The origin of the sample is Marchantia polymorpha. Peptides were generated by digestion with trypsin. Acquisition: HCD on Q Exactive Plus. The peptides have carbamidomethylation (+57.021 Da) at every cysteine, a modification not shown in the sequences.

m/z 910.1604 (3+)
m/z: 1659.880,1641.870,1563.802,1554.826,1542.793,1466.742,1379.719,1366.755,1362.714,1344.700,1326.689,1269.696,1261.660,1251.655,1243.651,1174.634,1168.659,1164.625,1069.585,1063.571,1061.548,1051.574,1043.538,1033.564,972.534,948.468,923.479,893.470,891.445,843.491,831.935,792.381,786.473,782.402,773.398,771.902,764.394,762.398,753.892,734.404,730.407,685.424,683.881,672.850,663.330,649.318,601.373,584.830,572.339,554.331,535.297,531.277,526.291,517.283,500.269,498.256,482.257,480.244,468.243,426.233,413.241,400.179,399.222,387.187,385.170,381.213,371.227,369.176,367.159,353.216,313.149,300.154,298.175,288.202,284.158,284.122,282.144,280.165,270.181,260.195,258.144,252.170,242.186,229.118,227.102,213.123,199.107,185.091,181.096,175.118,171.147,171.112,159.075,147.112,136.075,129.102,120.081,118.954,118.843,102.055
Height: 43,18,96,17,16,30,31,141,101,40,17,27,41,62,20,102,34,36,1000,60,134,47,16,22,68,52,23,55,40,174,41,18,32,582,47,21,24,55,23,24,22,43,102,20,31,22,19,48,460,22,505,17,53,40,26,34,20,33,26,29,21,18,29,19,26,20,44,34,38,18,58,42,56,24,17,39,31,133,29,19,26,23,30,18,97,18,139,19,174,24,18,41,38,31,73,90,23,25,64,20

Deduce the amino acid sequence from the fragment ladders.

The precursor appears at m/z 910.1604 with charge 3+; its neutral mass is 2727.459 Da.

y series | from C-terminus | start H2O + H+ (19.018):
y1 147.112: +128.094 = K
y2 260.195: +113.083 = L/I
y? 572.339: +312.144 = a stretch that the mass alone does not identify
y? 685.424: +113.085 = L/I
y? 786.473: +101.049 = T
y? 843.491: +57.018 = G
y? 972.534: +129.043 = E
y? 1069.585: +97.051 = P
y? 1168.659: +99.074 = V
y? 1269.696: +101.037 = T
y? 1366.755: +97.059 = P
y? 1554.826: +188.071 = a mass that would fit G + M, or S + T
MH+ minus the last y ion: 1173.64 = a stretch that the mass alone does not identify

With a proton (1.007) as the starting point, the b ladder from the N-terminus reads:
b2 242.186: +241.179 = a mass that would fit K + L/I
b3 371.227: +129.041 = E
b4 500.269: +129.042 = E
b5 663.330: +163.061 = Y
b6 762.398: +99.068 = V
b7 891.445: +129.047 = E
b8 948.468: +57.023 = G
b9 1061.548: +113.080 = L/I
b10 1174.634: +113.086 = L/I
b11 1261.660: +87.026 = S
b12 1362.714: +101.054 = T
b? 1659.880: +297.166 = a stretch that the mass alone does not identify

The steps fix (241.179 Da)EEYVEGLLSTPTVPEGTL(312.144 Da)LK, where a mass stands for residues that they leave open. L = Leu or Ile.

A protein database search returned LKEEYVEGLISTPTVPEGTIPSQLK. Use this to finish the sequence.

241.179 Da is LK, whose residues add up to 241.179.
312.144 Da is PSQ, whose residues add up to 312.143.
The peptide's calculated mass is 2727.458 Da.

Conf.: confident, 99%
Fragment annotation: 1069.585 = y10 | 535.297 = y10^2 | 572.339 = y5 | 181.096 = int TP-H2O | 843.491 = y8 | 1366.755 = y13 | 199.107 = int TP | 1061.548 = b9 | 280.165 = int PTV-H2O | 683.881 = y13^2 | 1174.634 = b10 | 1362.714 = b12 | 227.102 = int PE | 129.102 = y1-H2O | 136.075 = imm Y | 972.534 = y9 | 313.149 = int PSQ | 298.175 = int PTV | 762.398 = b6 | 526.291 = y10-H2O^2 | 948.468 = b8 | 584.830 = y11^2 | 1051.574 = y10-H2O | 371.227 = b3 | 1659.880 = b15 | 685.424 = y6 | 300.154 = int EGL | 171.112 = int GL | 1261.660 = b11 | 891.445 = b7 | 1344.700 = b12-H2O | 284.122 = int PEG | 498.256 = int PEGTI | 1168.659 = y11 | 369.176 = int KEE-H2O | 786.473 = y7 | 663.330 = b5 | 282.144 = int EGL-H2O | 147.112 = y1 | 242.186 = b2 | 426.233 = int IPSQ | 399.222 = int VEGL | 1269.696 = y12 | 385.170 = int PEGT | 500.269 = b4 | 734.404 = y14^2 | 1033.564 = y20^2 | 554.331 = y5-H2O | 413.241 = y8-H2O^2 | 771.902 = b14-H2O^2 | 672.850 = b12-H2O^2 | 102.055 = imm E | 482.257 = b4-H2O | 1243.651 = b11-H2O | 387.187 = int KEE | 260.195 = y2 | 185.091 = int PS | 353.216 = b3-H2O | 1641.870 = b15-H2O | 229.118 = int VE | 531.277 = b9^2 | 1554.826 = y15 | 1043.538 = b9-H2O | 1542.793 = b14-H2O
Another precursor seems to contribute: SAVPSGASTGIYEALELR, charge 2, m/z 910.97; its peaks: 159.075 = b2 | 175.118 = y1 | 258.144 = b3 | 288.202 = y2 | 730.407 = y6 | 893.470 = y7 | 1063.571 = y9 | 1164.625 = y10 | 1251.655 = y11 | 1379.719 = y13 | 1466.742 = y14 | 1563.802 = y15